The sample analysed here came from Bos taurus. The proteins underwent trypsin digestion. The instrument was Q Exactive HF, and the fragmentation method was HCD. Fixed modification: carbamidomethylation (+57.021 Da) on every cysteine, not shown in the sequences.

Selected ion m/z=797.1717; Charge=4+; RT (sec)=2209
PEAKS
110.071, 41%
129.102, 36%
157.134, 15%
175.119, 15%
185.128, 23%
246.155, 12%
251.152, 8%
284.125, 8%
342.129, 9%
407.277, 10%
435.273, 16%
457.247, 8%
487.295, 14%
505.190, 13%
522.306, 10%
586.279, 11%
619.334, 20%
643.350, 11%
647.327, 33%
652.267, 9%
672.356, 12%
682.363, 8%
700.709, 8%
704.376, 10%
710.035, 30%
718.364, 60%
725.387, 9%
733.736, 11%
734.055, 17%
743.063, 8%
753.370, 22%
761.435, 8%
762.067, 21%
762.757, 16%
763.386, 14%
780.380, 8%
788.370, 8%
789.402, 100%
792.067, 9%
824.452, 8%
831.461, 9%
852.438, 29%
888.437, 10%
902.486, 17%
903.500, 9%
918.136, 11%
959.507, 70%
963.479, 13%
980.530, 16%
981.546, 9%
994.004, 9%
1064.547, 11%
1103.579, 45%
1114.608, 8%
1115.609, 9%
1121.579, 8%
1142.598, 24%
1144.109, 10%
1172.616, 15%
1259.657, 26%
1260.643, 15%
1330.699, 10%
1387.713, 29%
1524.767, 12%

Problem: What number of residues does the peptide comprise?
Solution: 32 amino acid residues.

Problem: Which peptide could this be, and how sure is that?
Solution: ALLHSACVKPGESVLVHGASGGVGIAACQIAR
Estimated probability: 99%

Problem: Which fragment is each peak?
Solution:
* 175.12 = y1
* 246.16 = y2
* 487.30 = y4
* 647.33 = y5
* 718.36 = y6
* 789.40 = y7
* 902.49 = y8
* 959.51 = y9
* 1115.61 = y11
* 1172.62 = y12
* 1259.66 = y13
* 1330.70 = y14
* 1387.71 = y15
* 1524.77 = y16
* 1103.58 = y23(2+)
* 963.48 = y29(3+)
* 185.13 = b2
* 435.27 = b4
* 522.31 = b5
* 753.37 = b7
* 852.44 = b8
* 980.53 = b9
* 725.39 = b14(2+)
* 831.46 = b16(2+)
* 619.33 = b18(3+)
* 1064.55 = b22(2+)
* 710.04 = b22(3+)
* 743.06 = b23(3+)
* 1142.60 = b24(2+)
* 762.07 = b24(3+)
* 157.13 = a2
* 407.28 = a4
* 251.15 = int. LH
* 284.13 = int. PGE
* 110.07 = immonium H